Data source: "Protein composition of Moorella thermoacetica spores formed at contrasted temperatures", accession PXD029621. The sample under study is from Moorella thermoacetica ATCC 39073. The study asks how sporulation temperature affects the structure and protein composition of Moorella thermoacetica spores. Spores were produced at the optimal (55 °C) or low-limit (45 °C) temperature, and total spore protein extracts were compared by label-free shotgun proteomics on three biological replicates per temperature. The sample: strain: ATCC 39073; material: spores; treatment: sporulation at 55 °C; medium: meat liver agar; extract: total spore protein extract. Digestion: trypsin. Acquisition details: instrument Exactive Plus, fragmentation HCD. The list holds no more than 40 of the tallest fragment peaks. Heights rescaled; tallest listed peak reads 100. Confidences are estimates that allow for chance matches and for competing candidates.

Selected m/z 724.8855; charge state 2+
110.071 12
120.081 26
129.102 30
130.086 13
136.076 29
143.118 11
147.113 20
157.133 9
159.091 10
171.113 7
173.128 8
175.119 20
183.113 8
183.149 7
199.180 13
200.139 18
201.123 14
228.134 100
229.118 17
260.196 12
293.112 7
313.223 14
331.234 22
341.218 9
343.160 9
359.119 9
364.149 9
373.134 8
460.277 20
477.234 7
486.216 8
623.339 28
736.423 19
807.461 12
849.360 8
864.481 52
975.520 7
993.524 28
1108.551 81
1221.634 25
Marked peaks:
mz,ion
147.113,y1+ +K
260.196,y2+ +L
331.234,y3+ +A
460.277,y4+ +E
623.339,y5+ +Y
736.423,y6+ +L
807.461,y7+ +A
864.481,y8+ +G
993.524,y9+ +E
1108.551,y10+ +D
1221.634,y11+ +I
228.134,b3+ +GGI
341.218,b4+ +I
129.102,y1-H2O+
130.086,y1-NH3+
313.223,y3-H2O+
975.520,y9-H2O+
200.139,a3+
143.118,int(GI-CO)
171.113,int(GI)
201.123,int(ID-CO)
229.118,int(ID)
293.112,int(YE)
364.149,int(YEA)
373.134,int(DEGA)
477.234,int(ALYE)
136.076,Y immonium
Potential peptides:
1. GGIIDEGALYEALK | 99%
Calculated mass: 1447.7559 Da | Bond coverage: 11 of 13 | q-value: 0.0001